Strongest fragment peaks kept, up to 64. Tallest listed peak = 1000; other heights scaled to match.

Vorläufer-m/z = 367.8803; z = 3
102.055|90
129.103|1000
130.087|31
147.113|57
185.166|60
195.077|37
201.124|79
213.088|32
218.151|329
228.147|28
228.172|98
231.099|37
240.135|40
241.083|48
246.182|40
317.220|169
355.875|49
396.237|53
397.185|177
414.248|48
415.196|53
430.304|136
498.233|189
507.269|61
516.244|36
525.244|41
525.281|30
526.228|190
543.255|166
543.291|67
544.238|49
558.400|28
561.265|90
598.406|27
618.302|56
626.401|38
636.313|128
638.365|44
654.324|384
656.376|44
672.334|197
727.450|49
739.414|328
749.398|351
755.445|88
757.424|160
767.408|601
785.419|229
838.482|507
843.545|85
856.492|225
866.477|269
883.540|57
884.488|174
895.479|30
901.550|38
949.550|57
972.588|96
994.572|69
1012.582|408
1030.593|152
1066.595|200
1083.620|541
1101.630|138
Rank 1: EEREKLVKA - 99%
Modified residues: none; Elemental formula: C47H84N14O16; Calculated mass: 1100.6190 Da; Share of listed intensity explained: 50%; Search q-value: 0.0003; From protein: T-complex protein 1 subunit zeta (CCT6A, P40227); Location: 254-262; Neutral mass: 1100.619 Da; Order taken from the database: none
Labelled peaks:
102.055|90 = a1
129.103|1000 = unassigned
130.087|31 = unassigned
147.113|57 = unassigned
185.166|60 = unassigned
195.077|37 = unassigned
201.124|79 = y2-NH3
213.088|32 = unassigned
218.151|329 = y2
228.147|28 = unassigned
228.172|98 = int. VK
231.099|37 = a2
240.135|40 = unassigned
241.083|48 = b2-H2O
246.182|40 = unassigned
317.220|169 = y3
355.875|49 = unassigned
396.237|53 = int. REK-H2O
397.185|177 = b3-H2O
414.248|48 = int. REK
415.196|53 = b3
430.304|136 = y4
498.233|189 = unassigned
507.269|61 = unassigned
516.244|36 = a4
525.244|41 = unassigned
525.281|30 = unassigned
526.228|190 = b4-H2O
543.255|166 = unassigned
543.291|67 = int. EREK
544.238|49 = b4
558.400|28 = y5
561.265|90 = unassigned
598.406|27 = unassigned
618.302|56 = unassigned
626.401|38 = unassigned
636.313|128 = unassigned
638.365|44 = unassigned
654.324|384 = b5-H2O
656.376|44 = unassigned
672.334|197 = b5
727.450|49 = unassigned
739.414|328 = unassigned
749.398|351 = unassigned
755.445|88 = unassigned
757.424|160 = a6
767.408|601 = b6-H2O
785.419|229 = b6
838.482|507 = unassigned
843.545|85 = y7
856.492|225 = a7
866.477|269 = b7-H2O
883.540|57 = unassigned
884.488|174 = b7
895.479|30 = unassigned
901.550|38 = unassigned
949.550|57 = unassigned
972.588|96 = y8
994.572|69 = b8-H2O
1012.582|408 = b8
1030.593|152 = unassigned
1066.595|200 = unassigned
1083.620|541 = unassigned
1101.630|138 = p

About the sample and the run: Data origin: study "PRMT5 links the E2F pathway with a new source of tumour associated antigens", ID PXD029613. This one is from Homo sapiens. Sample details: strain: HCT116; material: colon cancer cells. Enzyme field: none; sample not digested. Mass spectrometer used: Orbitrap Fusion Lumos.